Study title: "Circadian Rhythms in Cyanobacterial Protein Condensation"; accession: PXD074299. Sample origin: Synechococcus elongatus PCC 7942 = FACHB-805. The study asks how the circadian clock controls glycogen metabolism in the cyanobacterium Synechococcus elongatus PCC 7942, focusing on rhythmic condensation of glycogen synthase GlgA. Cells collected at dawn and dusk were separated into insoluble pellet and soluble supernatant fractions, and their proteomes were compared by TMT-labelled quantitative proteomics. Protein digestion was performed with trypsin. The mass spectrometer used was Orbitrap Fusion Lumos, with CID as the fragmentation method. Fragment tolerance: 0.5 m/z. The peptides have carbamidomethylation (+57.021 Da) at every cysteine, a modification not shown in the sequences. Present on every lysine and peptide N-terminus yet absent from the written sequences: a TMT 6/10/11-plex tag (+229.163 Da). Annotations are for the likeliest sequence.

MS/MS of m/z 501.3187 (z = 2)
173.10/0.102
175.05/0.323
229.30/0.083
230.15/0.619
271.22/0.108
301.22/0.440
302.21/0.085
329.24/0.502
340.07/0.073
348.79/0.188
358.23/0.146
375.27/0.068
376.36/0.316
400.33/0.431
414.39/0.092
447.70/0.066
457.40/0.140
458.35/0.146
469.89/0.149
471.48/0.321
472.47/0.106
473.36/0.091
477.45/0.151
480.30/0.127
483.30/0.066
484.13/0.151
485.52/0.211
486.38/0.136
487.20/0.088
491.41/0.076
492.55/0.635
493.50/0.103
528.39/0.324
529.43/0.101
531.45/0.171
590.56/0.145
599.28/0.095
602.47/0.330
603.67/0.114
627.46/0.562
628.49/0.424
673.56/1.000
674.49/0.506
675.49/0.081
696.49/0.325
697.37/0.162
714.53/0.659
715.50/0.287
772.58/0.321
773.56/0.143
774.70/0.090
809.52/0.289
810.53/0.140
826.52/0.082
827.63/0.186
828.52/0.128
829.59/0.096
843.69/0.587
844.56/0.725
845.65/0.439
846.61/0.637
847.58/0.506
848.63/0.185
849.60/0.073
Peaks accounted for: 175.05 = y1 +R; 375.27 = y3 +SI; 531.45 = y5 +GV; 602.47 = y6 +A; 673.56 = y7 +A; 329.24 = b1 +V; 400.33 = b2 +A; 471.48 = b3 +A; 528.39 = b4 +G; 627.46 = b5 +V; 714.53 = b6 +S; 827.63 = b7 +I; 271.22 = y2-NH3; 358.23 = y3-NH3; 696.49 = b6-H2O; 809.52 = b7-H2O; 301.22 = a1; 492.55 = precursor-H2O^2; 472.47 = b3 iso1; 529.43 = b4 iso1; 674.49 = y7 iso1; 697.37 = b6-H2O iso1; 715.50 = b6 iso1; 810.53 = b7-H2O iso1; 828.52 = b7 iso1
Plausible peptides:
* VAAGVSIR [confident, 99%]
Modifications: only the fixed ones; Formula: C41[13C]4H81N12[15N]O12; Intensity explained: 51%; Bond coverage: 7 of 7